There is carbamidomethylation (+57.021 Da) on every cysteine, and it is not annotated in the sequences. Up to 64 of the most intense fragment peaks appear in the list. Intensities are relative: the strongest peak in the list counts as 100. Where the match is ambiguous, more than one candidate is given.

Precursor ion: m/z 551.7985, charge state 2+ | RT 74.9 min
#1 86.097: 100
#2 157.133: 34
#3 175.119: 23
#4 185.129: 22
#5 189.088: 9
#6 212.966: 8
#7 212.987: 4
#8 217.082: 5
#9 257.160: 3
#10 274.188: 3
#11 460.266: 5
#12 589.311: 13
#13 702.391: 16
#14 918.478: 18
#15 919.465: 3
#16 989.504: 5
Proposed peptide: LASELEWVR (0.99)
PTMs: none
Calculated monoisotopic mass: 1101.5819 Da
Mass error: +0.5 ppm
Matched intensity: 95%
Bond coverage: 7 of 8
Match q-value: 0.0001
Neutral mass: 1101.582 Da
Residues whose order the peaks leave open: S3-E4
Annotated peaks:
imm. L/I	86.097
a2	157.133
y1	175.119
b2	185.129
SE-CO internal	189.088
SE internal	217.082
y2-NH3	257.160
y2	274.188
y3	460.266
y4	589.311
y5	702.391
y7	918.478
y8	989.504

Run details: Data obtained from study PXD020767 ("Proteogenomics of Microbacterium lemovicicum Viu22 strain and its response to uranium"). organism=Microbacterium sp. LEw-1055. The sample: strain: Viu22. Digested with trypsin. Analysis was carried out on Q Exactive HF.